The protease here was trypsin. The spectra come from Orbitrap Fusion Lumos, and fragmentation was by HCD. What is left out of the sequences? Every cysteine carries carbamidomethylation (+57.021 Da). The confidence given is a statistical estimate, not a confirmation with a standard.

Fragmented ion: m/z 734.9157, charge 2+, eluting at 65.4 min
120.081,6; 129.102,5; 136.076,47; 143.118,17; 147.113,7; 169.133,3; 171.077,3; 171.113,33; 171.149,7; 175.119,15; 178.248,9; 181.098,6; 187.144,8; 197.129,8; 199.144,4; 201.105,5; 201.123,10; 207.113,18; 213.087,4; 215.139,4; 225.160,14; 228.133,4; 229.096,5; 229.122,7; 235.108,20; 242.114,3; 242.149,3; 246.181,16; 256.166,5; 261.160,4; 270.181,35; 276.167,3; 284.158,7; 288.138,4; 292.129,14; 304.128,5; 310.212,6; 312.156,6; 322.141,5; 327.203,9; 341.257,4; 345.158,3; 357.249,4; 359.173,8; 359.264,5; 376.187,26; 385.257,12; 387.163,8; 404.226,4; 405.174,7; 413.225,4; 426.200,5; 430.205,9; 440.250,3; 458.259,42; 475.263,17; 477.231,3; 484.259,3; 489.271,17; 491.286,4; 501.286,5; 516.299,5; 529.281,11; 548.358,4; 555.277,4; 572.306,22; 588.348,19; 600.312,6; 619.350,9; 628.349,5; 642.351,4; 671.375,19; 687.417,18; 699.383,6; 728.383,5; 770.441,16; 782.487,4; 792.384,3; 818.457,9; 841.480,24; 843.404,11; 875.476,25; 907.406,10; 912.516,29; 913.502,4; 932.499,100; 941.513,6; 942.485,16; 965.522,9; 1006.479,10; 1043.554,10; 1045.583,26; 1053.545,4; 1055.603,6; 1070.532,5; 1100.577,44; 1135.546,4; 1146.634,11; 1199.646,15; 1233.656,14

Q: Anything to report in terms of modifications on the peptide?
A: No modification to report.

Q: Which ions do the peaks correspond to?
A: y_1 +K at 147.113 | y_2 +V at 246.181 | y_4 +PD at 458.259 | y_5 +N at 572.306 | y_6 +V at 671.375 | y_7 +V at 770.441 | y_8 +A at 841.480 | y_9 +A at 912.516 | y_10 +M at 1043.554 | y_11 +G at 1100.577 | y_12 +V at 1199.646 | b_2 +VA at 171.113 | b_3 +V at 270.181 | b_7 at 628.349 | b_8 +A at 699.383 | y_1-H2O at 129.102 | y_4-H2O at 440.250 | y_5-NH3 at 555.277 | a_2 at 143.118 | int AAV at 242.149 | int VVG at 256.166 | int VGM at 288.138 | int PDV at 312.156 | int AVVG at 327.203 | int VGMA at 359.173 | int VNPD at 426.200

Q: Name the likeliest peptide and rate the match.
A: VAVVGMAAVVNPDVK
Assignment confidence: very strong, 99%

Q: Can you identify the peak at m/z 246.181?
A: At m/z 246.181: y_2, corresponding to the last 2 residues (VK), charge 1+.

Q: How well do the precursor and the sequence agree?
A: Against the calculated m/z of 734.9132, the error is +3.3 ppm.

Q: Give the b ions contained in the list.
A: b2, b3, b7 and b8.

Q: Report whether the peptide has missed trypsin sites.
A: Count: 0.